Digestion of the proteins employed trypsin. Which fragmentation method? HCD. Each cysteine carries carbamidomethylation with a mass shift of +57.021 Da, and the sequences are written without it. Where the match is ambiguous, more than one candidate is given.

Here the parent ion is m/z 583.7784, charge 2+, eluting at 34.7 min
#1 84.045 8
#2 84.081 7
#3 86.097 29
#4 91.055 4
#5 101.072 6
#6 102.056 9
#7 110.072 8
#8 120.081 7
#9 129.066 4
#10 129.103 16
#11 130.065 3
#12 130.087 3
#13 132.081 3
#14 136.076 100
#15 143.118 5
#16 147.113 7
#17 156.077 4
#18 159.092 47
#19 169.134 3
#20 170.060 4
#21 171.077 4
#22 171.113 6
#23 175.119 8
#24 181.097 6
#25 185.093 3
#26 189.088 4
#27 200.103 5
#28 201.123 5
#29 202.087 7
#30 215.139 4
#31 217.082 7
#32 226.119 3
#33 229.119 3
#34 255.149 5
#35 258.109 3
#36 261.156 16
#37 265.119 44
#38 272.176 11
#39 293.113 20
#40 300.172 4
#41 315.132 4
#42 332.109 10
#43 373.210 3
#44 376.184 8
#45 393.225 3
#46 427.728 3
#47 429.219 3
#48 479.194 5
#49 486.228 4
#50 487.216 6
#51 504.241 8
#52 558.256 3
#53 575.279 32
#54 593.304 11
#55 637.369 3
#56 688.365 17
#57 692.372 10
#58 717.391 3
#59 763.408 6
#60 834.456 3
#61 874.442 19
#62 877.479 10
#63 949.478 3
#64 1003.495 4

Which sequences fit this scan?
1. YEWLAQDNK, very strong

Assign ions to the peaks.
147.113 -> y1+ | 261.156 -> y2+ | 376.184 -> y3+ | 504.241 -> y4+ | 575.279 -> y5+ | 688.365 -> y6+ | 874.442 -> y7+ | 1003.495 -> y8+ | 293.113 -> b2+ | 479.194 -> b3+ | 129.103 -> y1-H2O+ | 130.087 -> y1-NH3+ | 486.228 -> y4-H2O+ | 487.216 -> y4-NH3+ | 558.256 -> y5-NH3+ | 265.119 -> a2+ | 200.103 -> AQ internal | 272.176 -> WL-CO internal | 300.172 -> WL internal | 315.132 -> AQD internal | 84.045 -> immonium E-H2O | 84.081 -> immonium K-NH3 | 86.097 -> immonium L/I | 101.072 -> immonium Q | 102.056 -> immonium E | 136.076 -> immonium Y | 159.092 -> immonium W

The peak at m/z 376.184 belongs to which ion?
m/z 376.184, ion y3+, the last 3 residues (DNK), charge 1+.